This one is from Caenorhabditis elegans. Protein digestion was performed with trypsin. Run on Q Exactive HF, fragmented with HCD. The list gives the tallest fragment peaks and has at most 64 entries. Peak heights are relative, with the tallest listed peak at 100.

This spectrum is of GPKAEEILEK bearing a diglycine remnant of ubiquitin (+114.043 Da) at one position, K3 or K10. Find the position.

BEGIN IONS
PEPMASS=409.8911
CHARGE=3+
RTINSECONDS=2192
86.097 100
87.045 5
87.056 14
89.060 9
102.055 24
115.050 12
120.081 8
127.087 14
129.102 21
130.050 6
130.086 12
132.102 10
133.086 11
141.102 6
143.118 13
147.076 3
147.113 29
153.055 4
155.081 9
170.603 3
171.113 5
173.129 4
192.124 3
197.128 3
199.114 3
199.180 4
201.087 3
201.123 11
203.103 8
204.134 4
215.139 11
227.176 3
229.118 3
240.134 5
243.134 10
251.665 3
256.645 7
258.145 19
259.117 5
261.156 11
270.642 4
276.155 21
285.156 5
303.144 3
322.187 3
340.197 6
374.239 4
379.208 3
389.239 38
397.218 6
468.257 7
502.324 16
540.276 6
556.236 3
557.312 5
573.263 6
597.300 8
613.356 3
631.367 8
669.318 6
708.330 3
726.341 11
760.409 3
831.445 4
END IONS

Result: site K3, GPK[GG]AEEILEK. A modification at K3 accounts for y1 at 147.113, y2 at 276.155 and y3 at 389.239, whereas one at K10 does not.

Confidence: secure, 99%
Peaks accounted for: {"86.097": "imm. L/I", "102.055": "imm. E", "127.087": "a2", "129.102": "y1-H2O", "130.086": "y1-NH3", "147.113": "y1", "155.081": "b2", "199.114": "b3 2+", "199.180": "IL-CO internal", "201.087": "AE internal", "215.139": "EI-CO internal", "227.176": "IL internal", "243.134": "EI internal", "251.665": "y4 2+", "258.145": "y2-H2O", "276.155": "y2", "340.197": "PK[GG] internal", "379.208": "b3-H2O", "389.239": "y3", "397.218": "b3", "468.257": "b4", "502.324": "y4", "540.276": "PK[GG]AE internal", "597.300": "b5", "613.356": "y5-H2O", "631.367": "y5", "669.318": "PK[GG]AEE internal", "708.330": "b6-H2O", "726.341": "b6", "760.409": "y6", "831.445": "y7"}